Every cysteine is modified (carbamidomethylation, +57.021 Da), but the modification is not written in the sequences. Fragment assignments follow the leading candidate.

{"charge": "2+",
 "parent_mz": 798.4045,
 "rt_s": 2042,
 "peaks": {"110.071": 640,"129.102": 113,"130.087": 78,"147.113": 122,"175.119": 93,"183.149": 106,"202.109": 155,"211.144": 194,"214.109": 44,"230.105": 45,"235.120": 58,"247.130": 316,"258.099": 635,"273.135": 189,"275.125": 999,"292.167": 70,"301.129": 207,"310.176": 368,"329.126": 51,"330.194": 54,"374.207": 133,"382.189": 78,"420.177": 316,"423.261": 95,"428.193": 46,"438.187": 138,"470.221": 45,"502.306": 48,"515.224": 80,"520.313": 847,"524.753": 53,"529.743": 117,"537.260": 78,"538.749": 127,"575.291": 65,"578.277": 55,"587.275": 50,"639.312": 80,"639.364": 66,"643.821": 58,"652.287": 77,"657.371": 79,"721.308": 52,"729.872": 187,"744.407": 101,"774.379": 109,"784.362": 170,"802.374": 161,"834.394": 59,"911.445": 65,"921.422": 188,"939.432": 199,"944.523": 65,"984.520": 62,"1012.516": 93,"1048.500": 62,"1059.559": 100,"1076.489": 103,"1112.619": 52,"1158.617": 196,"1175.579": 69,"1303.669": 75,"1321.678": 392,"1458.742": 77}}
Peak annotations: 147.113 [y(1) +K], 310.176 [y(2) +Y], 423.261 [y(3) +L], 520.313 [y(4) +P], 657.371 [y(5) +H], 744.407 [y(6) +S], 944.523 [y(8) +SI], 1059.559 [y(9) +D], 1158.617 [y(10) +V], 1321.678 [y(11) +Y], 1458.742 [y(12) +H], 729.872 [y(12) 2+], 275.125 [b(2) +HH], 438.187 [b(3) +Y], 537.260 [b(4) +V], 652.287 [b(5) +D], 939.432 [b(8) +SIS], 470.221 [b(8) 2+], 1076.489 [b(9) +H], 538.749 [b(9) 2+], 587.275 [b(10) 2+ +P], 643.821 [b(11) 2+ +L], 129.102 [y(1)-H2O], 130.087 [y(1)-NH3], 292.167 [y(2)-H2O], 502.306 [y(4)-H2O], 1303.669 [y(11)-H2O], 420.177 [b(3)-H2O], 721.308 [b(6)-H2O], 834.394 [b(7)-H2O], 921.422 [b(8)-H2O], 529.743 [b(9)-H2O 2+], 578.277 [b(10)-H2O 2+], 247.130 [a(2)], 1048.500 [a(9)], 183.149 [int PL-CO], 211.144 [int PL], 235.120 [int HP], 273.135 [int HY-CO], 301.129 [int HY], 374.207 [int PLY], 515.224 [int HYVD], 110.071 [Imm-H]
Potential peptides:
1) HHYVDSISHPLYK (confidence 99%)
Mods: none
Molecular formula: C74H106N20O20
Precursor mass error: +3.3 ppm
Share of listed intensity explained: 77%
Cleavages seen: 11 of 12
Species: Homo sapiens
Precursor neutral mass: 1594.794 Da

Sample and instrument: The sample was obtained from Homo sapiens. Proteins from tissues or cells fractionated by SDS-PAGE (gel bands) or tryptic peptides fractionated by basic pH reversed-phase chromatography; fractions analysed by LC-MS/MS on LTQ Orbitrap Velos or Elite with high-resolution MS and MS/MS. Conditions of this sample: clinical group: histologically normal; time: adult; material: testis; extract: SDS-PAGE gel protein fractionation; method: gel fractionation, LTQ Orbitrap Elite; fraction: 24. Peptides were produced with trypsin as the protease. How were the ions fragmented? By HCD.